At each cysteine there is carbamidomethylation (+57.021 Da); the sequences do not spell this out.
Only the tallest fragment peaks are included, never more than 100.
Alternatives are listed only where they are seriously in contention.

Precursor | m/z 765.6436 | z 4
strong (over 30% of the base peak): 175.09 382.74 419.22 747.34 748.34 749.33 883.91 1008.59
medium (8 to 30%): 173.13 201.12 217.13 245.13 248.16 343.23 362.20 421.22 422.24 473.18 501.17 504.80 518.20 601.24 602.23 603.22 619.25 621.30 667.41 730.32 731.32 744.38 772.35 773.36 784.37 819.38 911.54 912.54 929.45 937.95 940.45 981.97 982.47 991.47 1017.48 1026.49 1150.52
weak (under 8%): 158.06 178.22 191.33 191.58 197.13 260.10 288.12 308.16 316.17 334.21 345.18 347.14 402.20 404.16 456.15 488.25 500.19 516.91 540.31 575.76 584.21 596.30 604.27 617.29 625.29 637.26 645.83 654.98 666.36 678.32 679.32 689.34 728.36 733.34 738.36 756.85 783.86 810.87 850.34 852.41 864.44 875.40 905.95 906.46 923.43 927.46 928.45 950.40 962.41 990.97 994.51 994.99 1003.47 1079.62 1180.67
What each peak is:
316.17 → internal PAF
334.21 → y7 2+
343.23 → y3
382.74 → y8 2+
422.24 → internal PPVGA
488.25 → internal PAFTA
504.80 → y10 2+
540.31 → y11 2+
575.76 → b11 2+
617.29 → internal PAFTAE
667.41 → y7
733.34 → b14 2+
783.86 → b15 2+
784.37 → b15 2+ iso1
810.87 → b16-NH3 2+
819.38 → b16 2+
875.40 → b17-NH3 2+
883.91 → b17 2+
911.54 → y9
912.54 → y9 iso1
940.45 → b18 2+
981.97 → b19-H2O 2+
982.47 → b19-NH3 2+
990.97 → b19 2+
991.47 → b19 2+ iso1
1003.47 → b10
1008.59 → y10
1017.48 → b20-H2O 2+
1026.49 → b20 2+
1079.62 → y11
1150.52 → b11
1180.67 → y12
Shortlist: {"KGKN[Deamidated]GGPAYEM[Oxidation]PAFTAELTAPFPPVGAPVK": "favoured", "KGKN[Deamidated]GGP[Oxidation]AYEMPAFTAELTAPFPPVGAPVK": "outside chance"}
Measured neutral mass: 3058.545 Da

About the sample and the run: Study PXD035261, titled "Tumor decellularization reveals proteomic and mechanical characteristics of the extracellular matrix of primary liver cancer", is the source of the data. Sample origin: Homo sapiens. The protein sample was treated with trypsin for digestion. Instrument = Orbitrap Fusion Lumos; fragmentation = HCD.